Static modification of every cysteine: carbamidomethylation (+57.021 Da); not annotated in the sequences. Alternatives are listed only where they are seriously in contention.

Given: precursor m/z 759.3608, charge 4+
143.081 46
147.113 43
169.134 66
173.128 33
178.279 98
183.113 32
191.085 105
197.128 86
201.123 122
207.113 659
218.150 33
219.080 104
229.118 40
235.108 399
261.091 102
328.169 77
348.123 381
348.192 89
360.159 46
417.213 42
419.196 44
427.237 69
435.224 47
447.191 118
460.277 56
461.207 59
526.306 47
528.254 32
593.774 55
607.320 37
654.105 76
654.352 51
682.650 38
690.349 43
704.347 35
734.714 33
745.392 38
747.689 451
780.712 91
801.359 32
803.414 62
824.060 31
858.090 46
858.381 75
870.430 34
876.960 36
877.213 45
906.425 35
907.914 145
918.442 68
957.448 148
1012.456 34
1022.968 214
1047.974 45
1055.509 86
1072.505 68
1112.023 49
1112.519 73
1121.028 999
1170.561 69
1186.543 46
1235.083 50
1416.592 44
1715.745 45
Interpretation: SFISMEVPVMVVNGKDDMHDVEDELAK (99%)
Calculated monoisotopic mass: 3033.4133 Da
Error: +0.2 ppm
Explained intensity: 87%
Bonds covered: 21 of 26
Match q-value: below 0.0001
From protein: Gamma-adducin (ADD3, Q9UEY8)
Position in protein: 618-644
Protein's organism: Homo sapiens
Measured neutral mass: 3033.414 Da
Fragment assignments: y_20++ (1121.028), a_2+ (207.113), y_20+++ (747.689), b_2+ (235.108), int. SME (348.123), y_18++ (1022.968), y_17++ (957.448), y_16++ (907.914), y_2-NH3+ (201.123), int. SMEV (447.191), int. SM-CO (191.085), int. SM (219.080), int. ME (261.091), y_21+++ (780.712), b_3+ (348.192), y_9+ (1055.509), int. VP (197.128), int. PVM (328.169), y_15++ (858.381), y_20-NH3++ (1112.519), y_21++ (1170.561), int. VPVM (427.237), y_19++ (1072.505), y_8+ (918.442), int. VP-CO (169.134), y_7+ (803.414), int. ISME (461.207), y_4+ (460.277), y_10++ (593.774), y_22++ (1235.083), y_20-H2O++ (1112.023), b_4+ (435.224), int. PVMVV (526.306), y_10+ (1186.543), int. MEV (360.159), y_15+ (1715.745), y_12+ (1416.592), y_1+ (147.113), b_4-H2O+ (417.213), int. EV (229.118), y_6+ (704.347), y_2+ (218.150), y_9++ (528.254), y_14++ (801.359)

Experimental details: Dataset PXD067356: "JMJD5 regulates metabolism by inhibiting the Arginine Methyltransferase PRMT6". The study covers Homo sapiens and Mus musculus. The sample: genotype: JMJD5 catalytically dead mutant. The digestion used trypsin. Recorded with HCD fragmentation (instrument: Orbitrap Fusion Lumos).